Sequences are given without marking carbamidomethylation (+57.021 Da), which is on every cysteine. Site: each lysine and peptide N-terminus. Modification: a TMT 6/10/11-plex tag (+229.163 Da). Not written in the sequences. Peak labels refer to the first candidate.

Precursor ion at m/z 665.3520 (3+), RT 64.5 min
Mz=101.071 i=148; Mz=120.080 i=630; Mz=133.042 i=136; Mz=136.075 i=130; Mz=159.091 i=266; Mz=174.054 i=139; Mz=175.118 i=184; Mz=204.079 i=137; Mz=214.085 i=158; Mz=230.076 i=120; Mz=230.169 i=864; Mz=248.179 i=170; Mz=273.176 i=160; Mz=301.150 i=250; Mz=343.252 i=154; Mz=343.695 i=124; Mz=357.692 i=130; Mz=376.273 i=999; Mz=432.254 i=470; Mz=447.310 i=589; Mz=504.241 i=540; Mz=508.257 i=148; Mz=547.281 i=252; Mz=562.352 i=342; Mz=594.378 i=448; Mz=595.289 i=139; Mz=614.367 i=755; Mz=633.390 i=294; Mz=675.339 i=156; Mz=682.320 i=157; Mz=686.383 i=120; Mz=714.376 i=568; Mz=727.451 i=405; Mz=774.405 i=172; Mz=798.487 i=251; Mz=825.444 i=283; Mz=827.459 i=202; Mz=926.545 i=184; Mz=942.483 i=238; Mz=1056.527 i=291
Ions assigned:
y1 +K	376.27
y2 +A	447.31
y3 +F	594.38
y5 +CA	825.44
b2 +NC	504.24
b4 +PL	714.38
b5 +I	827.46
b6 +D	942.48
b7 +N	1056.53
a4	686.38
int DN	230.08
imm F	120.08
imm C(cam)	133.04
intact tag	230.17
Top candidate: NCPLIDNICAFAK, very likely, 90%
Mods: only the fixed ones; Error: -9.5 ppm; Explained intensity: 51%; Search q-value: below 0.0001; Neutral mass: 1993.034 Da; Stretches of unproven order: N1-C2, P3-L4, C9-A10

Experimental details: The biological material was derived from Mus musculus. Recorded for this sample: material: CD4+ T cell blasts; extract: streptavidin affinity purification; mixed: p110δ-AviTag vs control pull-down, unstimulated vs TCR-stimulated. Digest: trypsin. Spectra were recorded on Q Exactive Plus using HCD fragmentation.